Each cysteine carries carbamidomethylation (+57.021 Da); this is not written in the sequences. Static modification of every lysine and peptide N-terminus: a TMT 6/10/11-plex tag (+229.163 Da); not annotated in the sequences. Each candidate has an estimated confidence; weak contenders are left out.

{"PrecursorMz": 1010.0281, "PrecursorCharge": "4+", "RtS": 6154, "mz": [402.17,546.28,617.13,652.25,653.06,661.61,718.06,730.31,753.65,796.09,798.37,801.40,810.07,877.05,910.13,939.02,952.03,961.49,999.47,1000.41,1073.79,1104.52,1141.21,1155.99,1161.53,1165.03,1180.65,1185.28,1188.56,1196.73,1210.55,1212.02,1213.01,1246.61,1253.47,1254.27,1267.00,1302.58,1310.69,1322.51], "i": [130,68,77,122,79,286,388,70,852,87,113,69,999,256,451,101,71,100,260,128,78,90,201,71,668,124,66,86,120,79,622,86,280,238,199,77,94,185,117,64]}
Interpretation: GDPQQQSITHIAIPQEAYNAVHVSGS[Phospho]PTALAAVK
Assignment confidence: 80%
Other contenders: GDPQQQSITHIAIPQEAYNAVHVS[Phospho]GSPTALAAVK [10%]
From protein: Transcriptional regulator QRICH1 (QRICH1, Q2TAL8) | Protein positions: 320-353 | Organism: Homo sapiens
Assigned peaks (top candidate): b13++ or y15-H3PO4++ = 810.07, b12++ = 753.65, y20++ or b19++ = 1161.53, y21++ = 1210.55, b23+++ = 910.13, b11++ = 718.06, b10++ = 661.61, y8 = 999.47, b22+++ = 877.05, b21++ = 1246.61, b30+++ = 1141.21, y23-H3PO4++ = 1253.47, y23++ = 1302.58, b2 = 402.17, y8 isotope = 1000.41, y11 = 1310.69, b24+++ = 939.02, y22++ = 1267.00, b18++ = 1104.52, b20++ = 1196.73, y5 = 730.31, y3 = 546.28

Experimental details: Species: Homo sapiens. Recorded for this sample: strain: HEK293T; material: cells; extract: phosphopeptide enrichment (Fe-NTA); fraction: 1. The protease used was trypsin. Instrument: Orbitrap Fusion Lumos, CID. Fragments were measured at unit resolution, so match them within 0.5 m/z.